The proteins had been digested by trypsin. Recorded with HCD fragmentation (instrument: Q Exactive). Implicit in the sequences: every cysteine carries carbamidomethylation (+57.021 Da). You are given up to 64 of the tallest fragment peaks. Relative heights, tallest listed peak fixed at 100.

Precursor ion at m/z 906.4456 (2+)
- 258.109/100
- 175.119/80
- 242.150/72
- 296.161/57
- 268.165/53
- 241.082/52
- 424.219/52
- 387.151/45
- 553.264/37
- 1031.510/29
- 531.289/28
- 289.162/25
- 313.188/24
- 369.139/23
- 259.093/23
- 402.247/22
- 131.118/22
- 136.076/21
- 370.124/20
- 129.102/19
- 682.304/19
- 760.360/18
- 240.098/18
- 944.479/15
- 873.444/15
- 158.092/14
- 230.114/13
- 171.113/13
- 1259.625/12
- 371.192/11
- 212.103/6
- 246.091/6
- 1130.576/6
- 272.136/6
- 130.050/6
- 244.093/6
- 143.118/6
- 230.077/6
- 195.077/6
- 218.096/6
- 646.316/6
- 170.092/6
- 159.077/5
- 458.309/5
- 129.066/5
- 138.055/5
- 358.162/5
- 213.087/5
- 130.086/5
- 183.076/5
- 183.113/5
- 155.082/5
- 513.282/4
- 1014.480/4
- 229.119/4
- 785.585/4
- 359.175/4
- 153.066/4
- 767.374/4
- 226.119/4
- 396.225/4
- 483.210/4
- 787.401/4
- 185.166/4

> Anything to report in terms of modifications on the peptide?
Yes, this peptide carries cyclisation to pyroglutamate on the N-terminus.

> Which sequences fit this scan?
#1 [Gln->pyro-Glu]-QAIQEEVSALNDELNR, confident

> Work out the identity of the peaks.
175.119: y1 | 289.162: y2 | 402.247: y3 | 531.289: y4 | 646.316: y5 | 760.360: y6 | 873.444: y7 | 944.479: y8 | 1031.510: y9 | 1130.576: y10 | 1259.625: y11 | 183.076: b2 | 296.161: b3 | 424.219: b4 | 553.264: b5 | 682.304: b6 | 158.092: y1-NH3 | 272.136: y2-NH3 | 513.282: y4-H2O | 1014.480: y9-NH3 | 155.082: a2 | 268.165: a3 | 396.225: a4 | 159.077: internal SA | 229.119: internal EV | 230.077: internal ND | 230.114: internal QE-CO | 240.098: internal QE-H2O | 241.082: internal EE-H2O | 242.150: internal IQ | 258.109: internal QE | 259.093: internal EE | 313.188: internal AIQ | 358.162: internal EEV | 369.139: internal QEE-H2O | 371.192: internal IQE | 387.151: internal QEE

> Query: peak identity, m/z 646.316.
mz=646.316; ion=y5; description=the last 5 residues (DELNR), charge 1+

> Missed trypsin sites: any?
It has none.

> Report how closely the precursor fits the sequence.
theoretical_mz=906.4421; error=+3.8 ppm.